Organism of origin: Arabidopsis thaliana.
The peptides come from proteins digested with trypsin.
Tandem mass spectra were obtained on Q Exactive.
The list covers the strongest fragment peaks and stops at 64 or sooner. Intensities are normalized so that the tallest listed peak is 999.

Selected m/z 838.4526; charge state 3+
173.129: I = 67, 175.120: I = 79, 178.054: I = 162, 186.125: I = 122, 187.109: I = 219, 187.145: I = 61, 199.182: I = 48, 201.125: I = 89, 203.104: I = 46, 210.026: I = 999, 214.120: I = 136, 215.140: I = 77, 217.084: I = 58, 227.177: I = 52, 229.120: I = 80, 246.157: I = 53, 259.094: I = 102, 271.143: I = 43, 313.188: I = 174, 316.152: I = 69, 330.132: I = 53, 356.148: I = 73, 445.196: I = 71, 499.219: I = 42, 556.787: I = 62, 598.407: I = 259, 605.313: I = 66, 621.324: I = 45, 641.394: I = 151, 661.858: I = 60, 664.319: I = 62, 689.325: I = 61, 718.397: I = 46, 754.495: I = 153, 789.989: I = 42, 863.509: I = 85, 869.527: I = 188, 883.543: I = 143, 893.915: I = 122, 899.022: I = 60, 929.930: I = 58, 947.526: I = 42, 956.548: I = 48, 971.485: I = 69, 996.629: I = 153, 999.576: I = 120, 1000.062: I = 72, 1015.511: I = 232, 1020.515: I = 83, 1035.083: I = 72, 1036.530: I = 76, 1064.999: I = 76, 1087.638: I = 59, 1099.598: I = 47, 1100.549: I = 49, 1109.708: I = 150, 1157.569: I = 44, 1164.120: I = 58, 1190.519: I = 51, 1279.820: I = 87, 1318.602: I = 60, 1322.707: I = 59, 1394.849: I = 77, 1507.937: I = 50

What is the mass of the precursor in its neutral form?
2512.336 Da, from (m/z − 1.00728) × 3.

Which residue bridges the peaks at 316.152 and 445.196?
Measured gap 129.044 versus residue mass 129.043: a match to glutamate (E).

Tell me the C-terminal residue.
R (arginine).

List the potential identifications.
* SVEEASNAM(+15.99)ALDGIILEGVPVKVR (probable, 90%)

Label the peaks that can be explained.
{"175.120": "y1", "187.109": "b2", "316.152": "b3", "330.132": "internal EEA", "445.196": "b4", "598.407": "y5", "754.495": "y7", "789.989": "y15^2", "863.509": "y16^2", "883.543": "y8", "899.022": "y17^2", "947.526": "y18-NH3^2", "996.629": "y9", "1035.083": "y20^2", "1099.598": "y21^2", "1109.708": "y10", "1164.120": "y22^2", "1279.820": "y12", "1394.849": "y13", "1507.937": "y14"}

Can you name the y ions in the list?
y1, y5, y7, y8, y9, y10, y12, y13, y14, y15, y16, y17, y20, y21 and y22.

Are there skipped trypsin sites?
After K22; 1 in total.